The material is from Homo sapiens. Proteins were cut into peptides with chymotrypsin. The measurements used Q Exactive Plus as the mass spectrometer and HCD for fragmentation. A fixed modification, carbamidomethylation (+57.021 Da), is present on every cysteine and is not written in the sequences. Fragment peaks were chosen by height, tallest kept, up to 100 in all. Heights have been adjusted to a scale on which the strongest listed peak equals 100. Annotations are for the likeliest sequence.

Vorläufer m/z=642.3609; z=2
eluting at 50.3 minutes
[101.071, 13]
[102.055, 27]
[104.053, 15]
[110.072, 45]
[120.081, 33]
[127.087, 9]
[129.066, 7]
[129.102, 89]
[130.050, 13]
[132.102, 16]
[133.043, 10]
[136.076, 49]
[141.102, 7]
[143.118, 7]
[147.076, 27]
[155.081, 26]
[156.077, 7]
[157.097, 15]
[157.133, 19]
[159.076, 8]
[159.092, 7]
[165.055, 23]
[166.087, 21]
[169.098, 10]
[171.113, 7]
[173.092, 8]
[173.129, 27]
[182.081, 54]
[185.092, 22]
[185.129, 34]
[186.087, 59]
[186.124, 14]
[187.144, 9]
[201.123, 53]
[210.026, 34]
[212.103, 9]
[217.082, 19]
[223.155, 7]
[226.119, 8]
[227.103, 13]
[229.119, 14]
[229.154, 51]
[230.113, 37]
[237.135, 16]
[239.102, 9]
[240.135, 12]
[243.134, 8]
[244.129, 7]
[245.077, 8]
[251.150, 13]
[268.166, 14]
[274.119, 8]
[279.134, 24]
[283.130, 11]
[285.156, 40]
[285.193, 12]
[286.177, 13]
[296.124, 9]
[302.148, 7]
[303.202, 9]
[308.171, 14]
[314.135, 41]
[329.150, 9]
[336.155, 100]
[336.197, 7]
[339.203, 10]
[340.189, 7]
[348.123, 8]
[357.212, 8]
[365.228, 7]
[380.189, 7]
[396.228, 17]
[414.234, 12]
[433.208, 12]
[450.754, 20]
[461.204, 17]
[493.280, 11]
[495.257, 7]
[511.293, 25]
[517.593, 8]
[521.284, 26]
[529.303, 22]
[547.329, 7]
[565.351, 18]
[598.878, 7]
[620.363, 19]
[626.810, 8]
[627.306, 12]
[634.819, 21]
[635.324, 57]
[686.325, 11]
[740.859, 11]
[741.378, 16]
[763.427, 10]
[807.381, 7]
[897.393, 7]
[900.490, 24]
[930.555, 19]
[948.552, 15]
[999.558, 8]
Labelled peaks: [(182.08, "y1"), (239.10, "y2"), (336.16, "y3"), (763.43, "y7"), (900.49, "y8"), (450.75, "y8^2"), (999.56, "y9"), (186.09, "b2"), (285.16, "b3"), (521.28, "b5"), (620.36, "b6"), (948.55, "b9"), (930.56, "b9-H2O"), (268.17, "int. LPG"), (365.23, "int. HVK"), (110.07, "Imm-H"), (136.08, "Imm-Y")]
Likeliest peptide: ANVVHVKSLPGY, probability 0.99
Mods: none
Molecular formula: C59H94N16O16
Theoretical neutral mass: 1282.7034 Da
Intensity explained: 28%
Backbone bonds with an ion: 8 of 11
From protein: Isocitrate dehydrogenase [NAD] subunit beta, mitochondrial (IDH3B, O43837)
Position in protein: 140-151